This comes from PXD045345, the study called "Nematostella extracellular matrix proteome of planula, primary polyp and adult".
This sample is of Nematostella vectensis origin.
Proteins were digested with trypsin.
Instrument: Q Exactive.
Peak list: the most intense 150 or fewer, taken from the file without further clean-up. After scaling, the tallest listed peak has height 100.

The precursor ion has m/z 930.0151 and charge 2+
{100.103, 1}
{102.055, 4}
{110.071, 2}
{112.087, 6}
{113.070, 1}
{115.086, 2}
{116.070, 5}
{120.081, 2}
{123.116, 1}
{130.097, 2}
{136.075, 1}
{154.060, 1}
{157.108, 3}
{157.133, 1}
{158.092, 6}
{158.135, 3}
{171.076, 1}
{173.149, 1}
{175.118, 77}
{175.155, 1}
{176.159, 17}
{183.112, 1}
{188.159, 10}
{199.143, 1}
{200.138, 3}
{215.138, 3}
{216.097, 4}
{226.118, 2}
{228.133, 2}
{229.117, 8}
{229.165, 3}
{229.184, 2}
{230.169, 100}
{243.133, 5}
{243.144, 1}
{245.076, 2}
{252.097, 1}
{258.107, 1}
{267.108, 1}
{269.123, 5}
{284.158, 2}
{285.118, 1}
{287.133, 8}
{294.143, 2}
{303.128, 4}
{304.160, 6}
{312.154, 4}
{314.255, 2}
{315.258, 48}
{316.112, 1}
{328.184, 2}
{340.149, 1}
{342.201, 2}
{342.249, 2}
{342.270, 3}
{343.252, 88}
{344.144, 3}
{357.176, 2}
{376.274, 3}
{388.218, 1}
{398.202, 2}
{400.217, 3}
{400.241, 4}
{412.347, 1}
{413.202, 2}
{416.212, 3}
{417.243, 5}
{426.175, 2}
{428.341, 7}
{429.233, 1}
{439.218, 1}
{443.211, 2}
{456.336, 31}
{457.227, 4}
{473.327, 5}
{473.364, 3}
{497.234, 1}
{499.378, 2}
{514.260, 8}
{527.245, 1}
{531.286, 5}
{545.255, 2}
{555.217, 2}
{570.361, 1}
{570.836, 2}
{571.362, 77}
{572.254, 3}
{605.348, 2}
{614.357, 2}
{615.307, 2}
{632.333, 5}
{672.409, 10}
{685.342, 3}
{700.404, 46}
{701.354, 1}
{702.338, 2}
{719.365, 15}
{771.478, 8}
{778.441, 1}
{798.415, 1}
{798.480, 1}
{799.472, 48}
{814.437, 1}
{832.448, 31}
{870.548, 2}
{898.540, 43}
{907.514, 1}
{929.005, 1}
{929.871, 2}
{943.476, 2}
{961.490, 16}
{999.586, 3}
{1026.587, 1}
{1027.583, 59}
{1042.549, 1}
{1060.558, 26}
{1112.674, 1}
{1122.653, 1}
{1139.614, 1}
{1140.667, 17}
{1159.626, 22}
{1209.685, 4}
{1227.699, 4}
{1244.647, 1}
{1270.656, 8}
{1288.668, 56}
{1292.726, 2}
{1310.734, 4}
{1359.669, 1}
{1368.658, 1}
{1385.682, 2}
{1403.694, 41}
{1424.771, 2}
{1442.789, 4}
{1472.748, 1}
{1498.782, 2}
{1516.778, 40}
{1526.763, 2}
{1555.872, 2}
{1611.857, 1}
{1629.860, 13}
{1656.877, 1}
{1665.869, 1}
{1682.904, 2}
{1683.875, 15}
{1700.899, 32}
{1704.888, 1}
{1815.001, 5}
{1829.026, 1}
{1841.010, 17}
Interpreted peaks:
102.055  E immonium
112.087  R-NH3 immonium
157.108  y1-H2O
158.092  y1-NH3
175.118  y1
199.143  internal-VV
200.138  internal-NI-CO
215.138  internal-EI-CO
216.097  internal-TN
228.133  internal-NI
229.117  internal-ID
230.169  intact tag
243.133  internal-EI
245.076  internal-DE
285.118  internal-STN-H2O
287.133  y2-NH3
303.128  internal-STN
304.160  y2
315.258  a1
328.184  internal-EVV
342.201  internal-VEI
343.252  b1
344.144  internal-DEV
357.176  internal-NIE
400.217  y3-NH3
416.212  internal-ISTN
417.243  y3
428.341  a2
429.233  internal-VEIS
443.211  internal-DEVV
456.336  b2
457.227  internal-IDEV
514.260  y4-NH3
531.286  y4
571.362  b3
615.307  y5-NH3
632.333  y5
672.409  a4
700.404  b4
701.354  y6-H2O
702.338  y6-NH3
719.365  y6
771.478  a5
799.472  b5
814.437  y7-H2O
832.448  y7
870.548  a6
898.540  b6
943.476  y8-H2O
961.490  y8
999.586  a7
1027.583  b7
1042.549  y9-H2O
1060.558  y9
1112.674  a8
1122.653  b8-H2O
1140.667  b8
1159.626  y10
1209.685  b9-H2O
1227.699  b9
1270.656  y11-H2O
1288.668  y11
1310.734  b10-H2O
1385.682  y12-H2O
1403.694  y12
1424.771  b11-H2O
1442.789  b11
1516.778  y13
1555.872  b12
Hits:
#1 [TMT6plex]-LIDEVVEISTNIER (prob. 99%)
Calculated mass: 1858.0250 Da | Error: -5.1 ppm | Cleavages seen: 13 of 13 | Protein: Tektin (NEMVEDRAFT_v1g243989, A7SAK1) | Order taken from the database: none